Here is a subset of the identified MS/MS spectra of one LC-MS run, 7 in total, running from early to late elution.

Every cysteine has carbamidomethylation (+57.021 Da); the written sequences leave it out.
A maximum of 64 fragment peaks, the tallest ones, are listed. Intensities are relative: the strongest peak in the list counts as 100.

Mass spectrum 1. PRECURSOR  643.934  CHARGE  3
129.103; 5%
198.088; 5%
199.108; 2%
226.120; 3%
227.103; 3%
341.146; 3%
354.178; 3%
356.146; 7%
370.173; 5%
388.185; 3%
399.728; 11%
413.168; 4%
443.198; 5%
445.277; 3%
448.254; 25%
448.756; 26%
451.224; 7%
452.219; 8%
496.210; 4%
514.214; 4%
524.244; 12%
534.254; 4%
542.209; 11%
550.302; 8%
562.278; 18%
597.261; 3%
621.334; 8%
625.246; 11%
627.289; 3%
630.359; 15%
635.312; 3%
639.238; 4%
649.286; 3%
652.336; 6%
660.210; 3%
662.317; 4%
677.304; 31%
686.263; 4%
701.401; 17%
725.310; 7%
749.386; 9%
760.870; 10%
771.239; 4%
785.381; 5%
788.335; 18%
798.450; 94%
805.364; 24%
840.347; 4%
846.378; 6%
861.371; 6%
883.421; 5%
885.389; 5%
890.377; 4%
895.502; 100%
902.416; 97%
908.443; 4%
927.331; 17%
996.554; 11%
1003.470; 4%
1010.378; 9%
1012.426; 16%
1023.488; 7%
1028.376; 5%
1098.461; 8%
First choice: GVDDHDCQTPQDLCNR
P(correct): 0.90
Lower-ranked matches: none in contention
Matched intensity: 30% | Organism: Toxoplasma gondii | Precursor neutral mass: 1928.780 Da
Fragment matches:
129.103; 5% [a2]
198.088; 5% [?]
199.108; 2% [?]
226.120; 3% [?]
227.103; 3% [?]
341.146; 3% [internal PQD]
354.178; 3% [?]
356.146; 7% [?]
370.173; 5% [?]
388.185; 3% [?]
399.728; 11% [?]
413.168; 4% [?]
443.198; 5% [y7-17^2]
445.277; 3% [?]
448.254; 25% [?]
448.756; 26% [?]
451.224; 7% [?]
452.219; 8% [?]
496.210; 4% [?]
514.214; 4% [?]
524.244; 12% [?]
534.254; 4% [?]
542.209; 11% [?]
550.302; 8% [?]
562.278; 18% [y4]
597.261; 3% [?]
621.334; 8% [?]
625.246; 11% [?]
627.289; 3% [?]
630.359; 15% [?]
635.312; 3% [?]
639.238; 4% [b6]
649.286; 3% [?]
652.336; 6% [?]
660.210; 3% [?]
662.317; 4% [?]
677.304; 31% [y5]
686.263; 4% [?]
701.401; 17% [?]
725.310; 7% [?]
749.386; 9% [?]
760.870; 10% [?]
771.239; 4% [?]
785.381; 5% [?]
788.335; 18% [y6-17]
798.450; 94% [?]
805.364; 24% [y6]
840.347; 4% [?]
846.378; 6% [?]
861.371; 6% [?]
883.421; 5% [?]
885.389; 5% [y7-17]
890.377; 4% [?]
895.502; 100% [?]
902.416; 97% [y7]
908.443; 4% [?]
927.331; 17% [b8]
996.554; 11% [?]
1003.470; 4% [y8]
1010.378; 9% [?]
1012.426; 16% [?]
1023.488; 7% [?]
1028.376; 5% [b9]
1098.461; 8% [?]

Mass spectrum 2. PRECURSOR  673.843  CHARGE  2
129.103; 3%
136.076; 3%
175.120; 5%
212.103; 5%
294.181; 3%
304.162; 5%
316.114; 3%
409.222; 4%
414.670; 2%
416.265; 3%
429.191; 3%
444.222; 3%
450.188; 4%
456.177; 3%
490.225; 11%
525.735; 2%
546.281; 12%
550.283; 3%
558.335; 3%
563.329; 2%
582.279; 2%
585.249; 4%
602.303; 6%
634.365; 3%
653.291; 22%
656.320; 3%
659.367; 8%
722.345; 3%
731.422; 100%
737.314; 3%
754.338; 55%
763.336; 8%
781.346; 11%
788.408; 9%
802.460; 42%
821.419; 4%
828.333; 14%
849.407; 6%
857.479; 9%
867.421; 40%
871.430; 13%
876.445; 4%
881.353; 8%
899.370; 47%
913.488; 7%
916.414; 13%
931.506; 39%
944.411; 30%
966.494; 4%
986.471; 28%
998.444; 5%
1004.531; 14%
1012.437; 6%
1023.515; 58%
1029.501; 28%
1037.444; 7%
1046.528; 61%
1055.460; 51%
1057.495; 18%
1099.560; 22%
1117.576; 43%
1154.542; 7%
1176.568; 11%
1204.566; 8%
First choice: ASAADEAPAFQIR
P(correct): 0.99
Lower-ranked matches: none in contention
Matched intensity: 39% | Precursor neutral mass: 1345.671 Da
Fragment matches:
129.103; 3% [?]
136.076; 3% [?]
175.120; 5% [y1]
212.103; 5% [b3-18]
294.181; 3% [?]
304.162; 5% [?]
316.114; 3% [internal ADE]
409.222; 4% [?]
414.670; 2% [?]
416.265; 3% [y3]
429.191; 3% [?]
444.222; 3% [?]
450.188; 4% [?]
456.177; 3% [?]
490.225; 11% [?]
525.735; 2% [?]
546.281; 12% [?]
550.283; 3% [y10-18^2]
558.335; 3% [?]
563.329; 2% [y4]
582.279; 2% [?]
585.249; 4% [?]
602.303; 6% [?]
634.365; 3% [y5]
653.291; 22% [?]
656.320; 3% [?]
659.367; 8% [?]
722.345; 3% [?]
731.422; 100% [y6]
737.314; 3% [?]
754.338; 55% [?]
763.336; 8% [?]
781.346; 11% [?]
788.408; 9% [?]
802.460; 42% [y7]
821.419; 4% [?]
828.333; 14% [?]
849.407; 6% [?]
857.479; 9% [?]
867.421; 40% [?]
871.430; 13% [?]
876.445; 4% [?]
881.353; 8% [?]
899.370; 47% [?]
913.488; 7% [y8-18]
916.414; 13% [?]
931.506; 39% [y8]
944.411; 30% [?]
966.494; 4% [?]
986.471; 28% [?]
998.444; 5% [?]
1004.531; 14% [?]
1012.437; 6% [?]
1023.515; 58% [?]
1029.501; 28% [y9-17]
1037.444; 7% [?]
1046.528; 61% [y9]
1055.460; 51% [?]
1057.495; 18% [?]
1099.560; 22% [y10-18]
1117.576; 43% [y10]
1154.542; 7% [b12-18]
1176.568; 11% [?]
1204.566; 8% [?]
Apparently also in the isolation window: TSMHQENAVGVLTYGEER, charge 3, m/z 674.32; its peaks: y2 304.162, y4 490.225, b5 585.249, y5 653.291, y6 754.338, b7 828.333, y7 867.421, b8 899.370, y8 966.494, b9 998.444, y9 1023.515, b10 1055.460

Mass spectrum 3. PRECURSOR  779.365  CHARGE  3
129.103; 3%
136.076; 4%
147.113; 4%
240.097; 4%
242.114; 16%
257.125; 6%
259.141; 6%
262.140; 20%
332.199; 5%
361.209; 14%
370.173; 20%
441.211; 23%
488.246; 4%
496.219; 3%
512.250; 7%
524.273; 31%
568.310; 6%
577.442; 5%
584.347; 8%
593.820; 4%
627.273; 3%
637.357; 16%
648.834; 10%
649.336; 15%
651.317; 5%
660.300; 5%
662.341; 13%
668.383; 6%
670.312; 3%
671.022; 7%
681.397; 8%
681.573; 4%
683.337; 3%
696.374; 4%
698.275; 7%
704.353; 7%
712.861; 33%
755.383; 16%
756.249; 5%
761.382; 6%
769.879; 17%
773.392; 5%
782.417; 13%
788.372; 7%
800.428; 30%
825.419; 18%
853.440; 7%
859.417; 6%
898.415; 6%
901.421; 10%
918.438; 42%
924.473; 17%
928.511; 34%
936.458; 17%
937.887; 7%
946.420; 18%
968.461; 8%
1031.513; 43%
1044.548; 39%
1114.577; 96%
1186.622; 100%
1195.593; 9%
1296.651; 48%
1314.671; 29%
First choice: AFLLPSSTNGSGEESAHYSPER
P(correct): 0.90
Lower-ranked matches: none in contention
Matched intensity: 5% | Organism: Toxoplasma gondii | Precursor neutral mass: 2335.073 Da
Fragment matches:
129.103; 3% [?]
136.076; 4% [immonium Y]
147.113; 4% [?]
240.097; 4% [?]
242.114; 16% [?]
257.125; 6% [?]
259.141; 6% [?]
262.140; 20% [?]
332.199; 5% [b3]
361.209; 14% [?]
370.173; 20% [?]
441.211; 23% [?]
488.246; 4% [y4]
496.219; 3% [?]
512.250; 7% [?]
524.273; 31% [?]
568.310; 6% [?]
577.442; 5% [?]
584.347; 8% [?]
593.820; 4% [?]
627.273; 3% [?]
637.357; 16% [?]
648.834; 10% [?]
649.336; 15% [?]
651.317; 5% [y5]
660.300; 5% [?]
662.341; 13% [?]
668.383; 6% [?]
670.312; 3% [?]
671.022; 7% [?]
681.397; 8% [?]
681.573; 4% [?]
683.337; 3% [?]
696.374; 4% [?]
698.275; 7% [?]
704.353; 7% [?]
712.861; 33% [?]
755.383; 16% [?]
756.249; 5% [?]
761.382; 6% [?]
769.879; 17% [?]
773.392; 5% [?]
782.417; 13% [?]
788.372; 7% [y6]
800.428; 30% [?]
825.419; 18% [?]
853.440; 7% [?]
859.417; 6% [y7]
898.415; 6% [?]
901.421; 10% [?]
918.438; 42% [?]
924.473; 17% [?]
928.511; 34% [?]
936.458; 17% [?]
937.887; 7% [y18-17^2]
946.420; 18% [y8]
968.461; 8% [?]
1031.513; 43% [?]
1044.548; 39% [?]
1114.577; 96% [?]
1186.622; 100% [?]
1195.593; 9% [?]
1296.651; 48% [?]
1314.671; 29% [?]

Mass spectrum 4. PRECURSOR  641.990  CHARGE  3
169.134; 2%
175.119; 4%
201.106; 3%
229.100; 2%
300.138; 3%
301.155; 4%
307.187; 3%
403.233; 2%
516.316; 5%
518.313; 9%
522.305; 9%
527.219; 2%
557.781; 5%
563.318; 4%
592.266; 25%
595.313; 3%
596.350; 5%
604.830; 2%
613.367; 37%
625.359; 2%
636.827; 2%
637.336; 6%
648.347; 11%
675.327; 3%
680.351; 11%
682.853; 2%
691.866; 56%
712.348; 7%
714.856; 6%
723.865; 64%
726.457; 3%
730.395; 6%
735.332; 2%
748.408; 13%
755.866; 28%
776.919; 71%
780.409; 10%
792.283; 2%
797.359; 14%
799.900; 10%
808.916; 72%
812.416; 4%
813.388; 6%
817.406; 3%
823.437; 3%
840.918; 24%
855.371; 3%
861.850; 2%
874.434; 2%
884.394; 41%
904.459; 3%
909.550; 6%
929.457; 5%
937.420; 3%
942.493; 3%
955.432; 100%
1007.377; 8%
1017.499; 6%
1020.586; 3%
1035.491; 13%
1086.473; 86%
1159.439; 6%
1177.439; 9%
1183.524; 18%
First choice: SGVGISSM[+15.9949]GVM[+15.9949]RPDLVMR
P(correct): 0.90
Lower-ranked matches: none in contention
Matched intensity: 27% | Precursor neutral mass: 1922.948 Da
Fragment matches:
169.134; 2% [?]
175.119; 4% [y1]
201.106; 3% [?]
229.100; 2% [?]
300.138; 3% [?]
301.155; 4% [b4]
307.187; 3% [?]
403.233; 2% [?]
516.316; 5% [?]
518.313; 9% [y4]
522.305; 9% [?]
527.219; 2% [?]
557.781; 5% [?]
563.318; 4% [y10-64^2]
592.266; 25% [?]
595.313; 3% [y10^2]
596.350; 5% [?]
604.830; 2% [?]
613.367; 37% [?]
625.359; 2% [?]
636.827; 2% [?]
637.336; 6% [?]
648.347; 11% [?]
675.327; 3% [?]
680.351; 11% [y12-64^2]
682.853; 2% [?]
691.866; 56% [?]
712.348; 7% [y12^2]
714.856; 6% [?]
723.865; 64% [y13-64^2]
726.457; 3% [?]
730.395; 6% [y6]
735.332; 2% [b8]
748.408; 13% [?]
755.866; 28% [y13^2]
776.919; 71% [?]
780.409; 10% [?]
792.283; 2% [?]
797.359; 14% [?]
799.900; 10% [?]
808.916; 72% [y15-64^2]
812.416; 4% [?]
813.388; 6% [?]
817.406; 3% [?]
823.437; 3% [?]
840.918; 24% [y15^2]
855.371; 3% [?]
861.850; 2% [?]
874.434; 2% [?]
884.394; 41% [?]
904.459; 3% [?]
909.550; 6% [?]
929.457; 5% [?]
937.420; 3% [?]
942.493; 3% [?]
955.432; 100% [?]
1007.377; 8% [?]
1017.499; 6% [?]
1020.586; 3% [?]
1035.491; 13% [?]
1086.473; 86% [?]
1159.439; 6% [?]
1177.439; 9% [?]
1183.524; 18% [?]

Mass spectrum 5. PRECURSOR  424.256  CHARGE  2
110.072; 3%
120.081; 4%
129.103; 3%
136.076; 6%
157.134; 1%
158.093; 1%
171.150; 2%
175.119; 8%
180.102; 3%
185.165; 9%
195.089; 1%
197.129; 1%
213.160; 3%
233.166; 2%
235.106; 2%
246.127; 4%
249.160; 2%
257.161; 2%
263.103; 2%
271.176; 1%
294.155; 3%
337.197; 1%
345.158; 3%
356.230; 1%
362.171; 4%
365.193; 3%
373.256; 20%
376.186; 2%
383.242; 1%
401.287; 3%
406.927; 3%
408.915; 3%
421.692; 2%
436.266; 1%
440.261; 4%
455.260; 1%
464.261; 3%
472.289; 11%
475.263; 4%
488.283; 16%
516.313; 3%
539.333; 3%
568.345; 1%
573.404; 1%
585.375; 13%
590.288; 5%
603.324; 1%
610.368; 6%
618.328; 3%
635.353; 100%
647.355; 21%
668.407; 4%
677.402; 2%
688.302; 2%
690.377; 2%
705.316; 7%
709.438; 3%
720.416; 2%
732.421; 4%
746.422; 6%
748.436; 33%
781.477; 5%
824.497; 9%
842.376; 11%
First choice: VLFDVVR
P(correct): 0.99
Lower-ranked matches: none in contention
Matched intensity: 53% | Organism: Toxoplasma gondii | Precursor neutral mass: 846.497 Da
Fragment matches:
110.072; 3% [?]
120.081; 4% [immonium F]
129.103; 3% [?]
136.076; 6% [?]
157.134; 1% [?]
158.093; 1% [y1-17]
171.150; 2% [?]
175.119; 8% [y1]
180.102; 3% [?]
185.165; 9% [a2]
195.089; 1% [?]
197.129; 1% [?]
213.160; 3% [b2]
233.166; 2% [?]
235.106; 2% [?]
246.127; 4% [?]
249.160; 2% [?]
257.161; 2% [y2-17]
263.103; 2% [internal FD]
271.176; 1% [?]
294.155; 3% [?]
337.197; 1% [?]
345.158; 3% [?]
356.230; 1% [y3-17]
362.171; 4% [internal FDV]
365.193; 3% [?]
373.256; 20% [y3]
376.186; 2% [internal LFD]
383.242; 1% [?]
401.287; 3% [?]
406.927; 3% [?]
408.915; 3% [?]
421.692; 2% [?]
436.266; 1% [?]
440.261; 4% [?]
455.260; 1% [?]
464.261; 3% [?]
472.289; 11% [?]
475.263; 4% [?]
488.283; 16% [y4]
516.313; 3% [?]
539.333; 3% [?]
568.345; 1% [?]
573.404; 1% [?]
585.375; 13% [?]
590.288; 5% [?]
603.324; 1% [?]
610.368; 6% [?]
618.328; 3% [y5-17]
635.353; 100% [y5]
647.355; 21% [?]
668.407; 4% [?]
677.402; 2% [?]
688.302; 2% [?]
690.377; 2% [?]
705.316; 7% [?]
709.438; 3% [?]
720.416; 2% [?]
732.421; 4% [?]
746.422; 6% [?]
748.436; 33% [y6]
781.477; 5% [?]
824.497; 9% [?]
842.376; 11% [?]
Apparently also in the isolation window: YALKDFLHDDNSVR, charge 4, m/z 423.97; its peaks: b2 235.106, y4 475.263, y5 590.288, y6 705.316, y7 842.376

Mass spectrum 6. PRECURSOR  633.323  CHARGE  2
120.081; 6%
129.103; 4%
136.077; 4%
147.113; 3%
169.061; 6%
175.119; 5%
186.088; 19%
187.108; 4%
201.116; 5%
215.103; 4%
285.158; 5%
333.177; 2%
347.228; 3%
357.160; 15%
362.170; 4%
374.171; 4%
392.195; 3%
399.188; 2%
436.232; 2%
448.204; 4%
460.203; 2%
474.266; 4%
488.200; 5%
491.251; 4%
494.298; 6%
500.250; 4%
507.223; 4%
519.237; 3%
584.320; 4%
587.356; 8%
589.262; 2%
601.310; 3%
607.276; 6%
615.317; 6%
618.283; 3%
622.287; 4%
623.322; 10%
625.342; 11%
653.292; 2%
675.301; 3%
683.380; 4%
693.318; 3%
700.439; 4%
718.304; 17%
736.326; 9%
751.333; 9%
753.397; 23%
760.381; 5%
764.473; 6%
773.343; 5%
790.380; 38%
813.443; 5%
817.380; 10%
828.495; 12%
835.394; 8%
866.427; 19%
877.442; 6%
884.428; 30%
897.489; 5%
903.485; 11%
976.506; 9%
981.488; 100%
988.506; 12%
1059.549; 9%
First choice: GQVPMQMFTVK
P(correct): 0.99
Lower-ranked matches: none in contention
Matched intensity: 46% | Precursor neutral mass: 1264.631 Da
Fragment matches:
120.081; 6% [immonium F]
129.103; 4% [y1-18]
136.077; 4% [?]
147.113; 3% [y1]
169.061; 6% [b2-17]
175.119; 5% [?]
186.088; 19% [b2]
187.108; 4% [?]
201.116; 5% [?]
215.103; 4% [?]
285.158; 5% [b3]
333.177; 2% [?]
347.228; 3% [y3]
357.160; 15% [internal PMQ]
362.170; 4% [?]
374.171; 4% [?]
392.195; 3% [?]
399.188; 2% [?]
436.232; 2% [?]
448.204; 4% [?]
460.203; 2% [?]
474.266; 4% [?]
488.200; 5% [internal PMQM]
491.251; 4% [y8^2]
494.298; 6% [y4]
500.250; 4% [?]
507.223; 4% [?]
519.237; 3% [?]
584.320; 4% [?]
587.356; 8% [?]
589.262; 2% [?]
601.310; 3% [?]
607.276; 6% [?]
615.317; 6% [?]
618.283; 3% [?]
622.287; 4% [?]
623.322; 10% [?]
625.342; 11% [y5]
653.292; 2% [?]
675.301; 3% [?]
683.380; 4% [?]
693.318; 3% [?]
700.439; 4% [?]
718.304; 17% [?]
736.326; 9% [?]
751.333; 9% [?]
753.397; 23% [y6]
760.381; 5% [?]
764.473; 6% [?]
773.343; 5% [?]
790.380; 38% [?]
813.443; 5% [?]
817.380; 10% [?]
828.495; 12% [?]
835.394; 8% [?]
866.427; 19% [y7-18]
877.442; 6% [?]
884.428; 30% [y7]
897.489; 5% [?]
903.485; 11% [?]
976.506; 9% [?]
981.488; 100% [y8]
988.506; 12% [?]
1059.549; 9% [?]

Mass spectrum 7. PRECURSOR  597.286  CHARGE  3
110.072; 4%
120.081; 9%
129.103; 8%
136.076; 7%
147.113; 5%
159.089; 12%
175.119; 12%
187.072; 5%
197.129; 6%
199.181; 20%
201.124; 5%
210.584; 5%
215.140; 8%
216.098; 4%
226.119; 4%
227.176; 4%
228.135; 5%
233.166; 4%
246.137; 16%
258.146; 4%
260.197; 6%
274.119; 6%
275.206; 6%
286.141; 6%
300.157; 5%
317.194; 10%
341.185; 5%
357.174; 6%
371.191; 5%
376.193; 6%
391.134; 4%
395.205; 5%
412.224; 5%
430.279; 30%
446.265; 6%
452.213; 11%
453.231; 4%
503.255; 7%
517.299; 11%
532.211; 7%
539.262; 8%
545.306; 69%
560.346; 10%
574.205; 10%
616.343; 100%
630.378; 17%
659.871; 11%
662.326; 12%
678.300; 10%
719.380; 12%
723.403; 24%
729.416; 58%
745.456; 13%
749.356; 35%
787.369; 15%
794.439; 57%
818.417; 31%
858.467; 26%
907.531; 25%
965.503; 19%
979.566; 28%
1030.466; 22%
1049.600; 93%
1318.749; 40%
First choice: GEVQQTCEELADLAAR
P(correct): 0.99
Lower-ranked matches: none in contention
Matched intensity: 27% | Organism: Toxoplasma gondii | Precursor neutral mass: 1788.836 Da
Fragment matches:
110.072; 4% [?]
120.081; 9% [?]
129.103; 8% [?]
136.076; 7% [?]
147.113; 5% [?]
159.089; 12% [?]
175.119; 12% [y1]
187.072; 5% [b2]
197.129; 6% [?]
199.181; 20% [?]
201.124; 5% [?]
210.584; 5% [?]
215.140; 8% [?]
216.098; 4% [?]
226.119; 4% [?]
227.176; 4% [?]
228.135; 5% [?]
233.166; 4% [?]
246.137; 16% [?]
258.146; 4% [a3]
260.197; 6% [?]
274.119; 6% [?]
275.206; 6% [?]
286.141; 6% [b3]
300.157; 5% [internal LAD]
317.194; 10% [y3]
341.185; 5% [?]
357.174; 6% [?]
371.191; 5% [internal ADLA]
376.193; 6% [?]
391.134; 4% [?]
395.205; 5% [?]
412.224; 5% [?]
430.279; 30% [y4]
446.265; 6% [?]
452.213; 11% [?]
453.231; 4% [?]
503.255; 7% [?]
517.299; 11% [?]
532.211; 7% [internal CEEL]
539.262; 8% [?]
545.306; 69% [y5]
560.346; 10% [?]
574.205; 10% [?]
616.343; 100% [y6]
630.378; 17% [?]
659.871; 11% [?]
662.326; 12% [?]
678.300; 10% [?]
719.380; 12% [?]
723.403; 24% [?]
729.416; 58% [?]
745.456; 13% [?]
749.356; 35% [?]
787.369; 15% [?]
794.439; 57% [?]
818.417; 31% [?]
858.467; 26% [y8]
907.531; 25% [?]
965.503; 19% [?]
979.566; 28% [?]
1030.466; 22% [?]
1049.600; 93% [?]
1318.749; 40% [?]

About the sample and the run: Species in the dataset: Homo sapiens and Toxoplasma gondii RH. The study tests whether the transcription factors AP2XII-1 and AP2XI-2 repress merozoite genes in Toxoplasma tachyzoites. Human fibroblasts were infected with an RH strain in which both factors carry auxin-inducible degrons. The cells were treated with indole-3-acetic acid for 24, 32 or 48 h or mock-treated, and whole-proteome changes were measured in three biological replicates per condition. The sample: strain: RH AP2XII-1 mAID / AP2XI-2 mAID; material: infected human foreskin fibroblast cells; genotype: AP2XII-1 and AP2XI-2 conditional double knockdown (auxin-inducible degron); treatment: indole-3-acetic acid (AP2 depletion); time: 48 h; medium: DMEM with 10% fetal bovine serum. Digested with trypsin. Tandem mass spectra were obtained on Q Exactive HF.